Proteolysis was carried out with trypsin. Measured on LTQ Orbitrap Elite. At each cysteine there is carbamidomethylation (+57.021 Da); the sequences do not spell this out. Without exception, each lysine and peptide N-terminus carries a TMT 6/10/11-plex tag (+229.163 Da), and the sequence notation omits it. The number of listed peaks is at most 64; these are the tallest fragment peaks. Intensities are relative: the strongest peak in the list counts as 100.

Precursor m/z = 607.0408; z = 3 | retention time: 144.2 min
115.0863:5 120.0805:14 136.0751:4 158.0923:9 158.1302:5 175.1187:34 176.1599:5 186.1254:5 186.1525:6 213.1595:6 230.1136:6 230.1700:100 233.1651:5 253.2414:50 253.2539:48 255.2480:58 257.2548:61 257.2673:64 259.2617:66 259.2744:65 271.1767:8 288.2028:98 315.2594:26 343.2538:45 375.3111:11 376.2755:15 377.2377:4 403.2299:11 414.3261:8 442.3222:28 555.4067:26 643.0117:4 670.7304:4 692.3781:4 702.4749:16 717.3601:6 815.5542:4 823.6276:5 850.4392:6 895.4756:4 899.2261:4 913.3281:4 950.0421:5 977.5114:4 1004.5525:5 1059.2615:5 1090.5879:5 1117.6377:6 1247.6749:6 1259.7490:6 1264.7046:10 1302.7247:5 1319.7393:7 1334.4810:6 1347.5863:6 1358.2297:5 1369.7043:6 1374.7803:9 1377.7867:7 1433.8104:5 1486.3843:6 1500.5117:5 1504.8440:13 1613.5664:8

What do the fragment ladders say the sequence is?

Precursor m/z 607.0408 at 3+ works out to 1818.101 Da neutral mass.

y ladder from the C-terminus, baseline water + proton = 19.018:
y1 175.1187: +156.1009 = R
y2 288.2028: +113.0841 = L/I
y3 403.2299: +115.0271 = D
y? 1004.5525: +601.3226 = residues left unassigned
y? 1117.6377: +113.0852 = L/I
y? 1264.7046: +147.0669 = F
y? 1377.7867: +113.0821 = L/I
Remaining mass between the last y ion and MH+: 441.32 = maybe L/I + V, after taking off the terminal +229.16; order not shown

The b ladder begins at 1.007 (a proton) and is read from the N-terminus:
b1 343.2538: +342.2465 = L/I with the terminal +229.16
b2 442.3222: +99.0684 = V
b3 555.4067: +113.0845 = L/I
b4 702.4749: +147.0682 = F
b5 815.5542: +113.0793 = L/I

Partial sequence: LVLFL[gap 601.3226]DLR. Leu and Ile weigh the same, so both are written L.

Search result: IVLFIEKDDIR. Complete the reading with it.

EK(+229.16)D accounts for the 601.3226 gap (calc. 601.327).
The peptide's calculated mass is 1818.102 Da.

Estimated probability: 0.99
Peak identities: 175.12 [y1]; 288.20 [y2]; 403.23 [y3]; 1004.55 [y6]; 1117.64 [y7]; 1264.70 [y8]; 1377.79 [y9]; 343.25 [b1]; 442.32 [b2]; 555.41 [b3]; 702.47 [b4]; 815.55 [b5]; 158.09 [y1-NH3]; 271.18 [y2-NH3]; 1247.67 [y8-NH3]; 315.26 [a1]; 414.33 [a2]; 717.36 [EKDD internal]; 120.08 [immonium F]; 230.17 [cleaved tag]